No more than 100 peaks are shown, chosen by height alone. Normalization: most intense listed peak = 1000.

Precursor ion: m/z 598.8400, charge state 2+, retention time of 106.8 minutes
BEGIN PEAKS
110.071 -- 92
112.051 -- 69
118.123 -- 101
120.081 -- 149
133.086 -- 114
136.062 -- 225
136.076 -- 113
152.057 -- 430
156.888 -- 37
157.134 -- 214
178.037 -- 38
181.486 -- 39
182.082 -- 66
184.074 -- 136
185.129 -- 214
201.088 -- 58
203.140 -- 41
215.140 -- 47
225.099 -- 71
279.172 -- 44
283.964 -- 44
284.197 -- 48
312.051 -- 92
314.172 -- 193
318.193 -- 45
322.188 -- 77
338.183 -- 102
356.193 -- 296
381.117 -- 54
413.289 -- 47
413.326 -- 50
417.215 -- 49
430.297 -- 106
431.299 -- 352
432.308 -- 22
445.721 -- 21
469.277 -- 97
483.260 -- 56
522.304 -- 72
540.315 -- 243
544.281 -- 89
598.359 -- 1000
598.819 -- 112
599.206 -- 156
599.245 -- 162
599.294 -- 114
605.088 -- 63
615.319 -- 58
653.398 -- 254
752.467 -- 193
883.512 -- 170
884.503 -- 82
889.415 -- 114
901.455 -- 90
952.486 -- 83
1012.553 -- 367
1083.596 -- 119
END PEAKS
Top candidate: LAEMVLAIHSL
Estimated confidence: high, 99%
Next best: -
PTMs: none
Elemental formula: C54H93N13O15S
Monoisotopic mass: 1195.6635 Da
Precursor error: +1.6 ppm
Share of listed intensity explained: 39%
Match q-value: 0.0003
Taxon: Homo sapiens
Measured neutral mass: 1195.665 Da
Stretches of unproven order: H9-L11
Fragment matches:
110.071: Imm-H
157.134: a(2)
185.129: b(2)
201.088: internal-AE
225.099: internal-HS
284.197: internal-VLA
314.172: b(3)
322.188: internal-AIH
338.183: y(3)-H2O
356.193: y(3)
469.277: y(4)
522.304: y(5)-H2O
540.315: y(5)
544.281: b(5)
653.398: y(6)
752.467: y(7)
883.512: y(8)
1012.553: y(9)
1083.596: y(10)

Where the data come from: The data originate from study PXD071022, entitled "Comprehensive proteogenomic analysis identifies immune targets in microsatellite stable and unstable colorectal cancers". The sample under study is from Homo sapiens. The sample: material: primary tumor tissue (rectum); clinical group: rectum adenocarcinoma; extract: HLA class I peptides (W6/32 immunoprecipitation). The peptides were measured without protease digestion. Spectra were acquired on Orbitrap Ascend.